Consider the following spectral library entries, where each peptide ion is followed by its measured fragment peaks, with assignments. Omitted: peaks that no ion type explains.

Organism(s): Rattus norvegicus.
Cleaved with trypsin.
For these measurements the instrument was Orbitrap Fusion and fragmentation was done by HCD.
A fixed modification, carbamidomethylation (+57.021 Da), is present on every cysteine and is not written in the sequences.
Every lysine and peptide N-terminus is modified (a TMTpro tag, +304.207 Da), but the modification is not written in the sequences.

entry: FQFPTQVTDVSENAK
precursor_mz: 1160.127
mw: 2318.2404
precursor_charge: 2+
[305.21] 27.9 [cleaved tag];
[309.16] 5.2 [PTQ-H2O internal];
[327.17] 13.3 [PTQ internal];
[424.29] 25.8 [a1];
[426.23] 10.0 [PTQV internal];
[451.32] 46.5 [y1];
[452.28] 69.8 [b1];
[522.36] 27.6 [y2];
[552.35] 17.7 [a2];
[580.34] 100.0 [b2];
[636.40] 24.5 [y3];
[642.31] 6.8 [PTQVTD internal];
[699.41] 48.9 [a3];
[727.41] 77.2 [b3];
[765.44] 13.9 [y4];
[852.47] 39.6 [y5];
[925.51] 8.4 [b5];
[951.54] 22.5 [y6];
[1025.57] 4.7 [a6];
[1053.57] 17.0 [b6];
[1066.57] 10.6 [y7];
[1152.64] 10.6 [b7];
[1167.62] 20.3 [y8];
[1266.69] 7.2 [y9];
[1368.71] 12.1 [b9];
[1467.78] 5.0 [b10];
[1592.84] 14.0 [y12];
[1739.91] 3.9 [y13]
How sure: confident, 99%

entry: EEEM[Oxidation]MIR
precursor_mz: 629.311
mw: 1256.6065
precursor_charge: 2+
[158.09] 3.3 [y1-NH3];
[175.12] 22.1 [y1];
[271.18] 4.9 [y2-NH3];
[288.20] 2.3 [y2];
[305.21] 2.2 [cleaved tag];
[419.24] 3.5 [y3];
[434.26] 6.7 [b1];
[502.28] 11.7 [y4-CH4SO];
[563.30] 6.2 [b2];
[597.31] 100.0 [p-CH4SO++];
[631.32] 7.7 [y5-CH4SO];
[664.35] 3.9 [a3];
[692.34] 9.6 [b3];
[760.37] 6.4 [y6-CH4SO];
[775.38] 7.7 [b4-CH4SO];
[839.38] 5.0 [b4];
[906.42] 6.9 [b5-CH4SO]
How sure: confident, 99%

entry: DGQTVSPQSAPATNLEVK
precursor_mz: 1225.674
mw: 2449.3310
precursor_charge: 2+
[305.21] 17.6 [cleaved tag];
[313.15] 8.1 [SPQ internal];
[384.19] 12.2 [PQSA internal];
[420.24] 56.0 [b1];
[451.32] 90.0 [y1];
[477.26] 15.2 [b2];
[497.27] 10.3 [PATNL internal];
[550.39] 55.1 [y2];
[577.33] 12.5 [a3];
[605.32] 53.8 [b3];
[626.31] 11.1 [PATNLE internal];
[661.42] 8.3 [y3-H2O];
[678.37] 12.9 [a4];
[679.43] 36.4 [y3];
[688.36] 21.4 [b4-H2O];
[706.37] 77.4 [b4];
[777.44] 18.2 [a5];
[787.43] 27.4 [b5-H2O];
[792.51] 21.2 [y4];
[805.44] 81.8 [b5];
[864.47] 12.3 [y14-NH3++];
[874.46] 26.8 [b6-H2O];
[892.47] 100.0 [b6];
[906.56] 19.7 [y5];
[1007.61] 15.5 [y6];
[1117.58] 14.8 [b8];
[1175.69] 79.9 [y8];
[1186.60] 8.2 [b9-H2O];
[1204.61] 16.6 [b9];
[1246.73] 15.5 [y9];
[1257.64] 15.6 [b10-H2O];
[1275.65] 25.4 [b10];
[1333.76] 11.0 [y10];
[1558.87] 20.5 [y12];
[1645.91] 9.6 [y13]
How sure: confident, 99%